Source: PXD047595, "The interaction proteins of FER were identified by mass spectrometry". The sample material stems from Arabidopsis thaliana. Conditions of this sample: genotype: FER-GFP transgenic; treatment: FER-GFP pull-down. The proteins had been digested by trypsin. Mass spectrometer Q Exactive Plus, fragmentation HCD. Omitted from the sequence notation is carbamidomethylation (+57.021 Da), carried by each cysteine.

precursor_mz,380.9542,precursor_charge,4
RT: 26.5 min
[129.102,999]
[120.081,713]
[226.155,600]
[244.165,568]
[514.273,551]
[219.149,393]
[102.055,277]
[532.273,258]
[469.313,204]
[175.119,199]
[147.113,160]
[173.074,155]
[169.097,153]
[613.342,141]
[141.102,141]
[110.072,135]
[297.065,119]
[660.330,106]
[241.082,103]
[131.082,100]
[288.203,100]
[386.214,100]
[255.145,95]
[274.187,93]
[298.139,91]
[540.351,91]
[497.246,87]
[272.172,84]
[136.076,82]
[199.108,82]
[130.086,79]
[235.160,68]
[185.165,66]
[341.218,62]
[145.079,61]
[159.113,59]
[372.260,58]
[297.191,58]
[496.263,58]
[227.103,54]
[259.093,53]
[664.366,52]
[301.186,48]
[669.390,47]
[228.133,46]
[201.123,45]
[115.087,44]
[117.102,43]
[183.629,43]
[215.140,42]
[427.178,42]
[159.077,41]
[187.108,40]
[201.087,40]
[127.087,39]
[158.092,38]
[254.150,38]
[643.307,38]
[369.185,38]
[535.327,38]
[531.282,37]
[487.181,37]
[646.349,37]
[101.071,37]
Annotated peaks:
147.113 → y1
244.165 → y2
372.260 → y3
469.313 → y4
235.160 → y4(2+)
540.351 → y5
669.390 → y6
169.097 → b2
297.191 → b3
129.102 → y1-H2O
130.086 → y1-NH3
226.155 → y2-H2O
141.102 → a2
102.055 → Imm-E
Peptide: APKPAEEEEAPKPK
Assignment confidence: 99%
Mods: none
Molecular formula: C67H109N17O23
Intensity explained: 41%
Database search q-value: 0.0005
Termini: one end was not made by the enzyme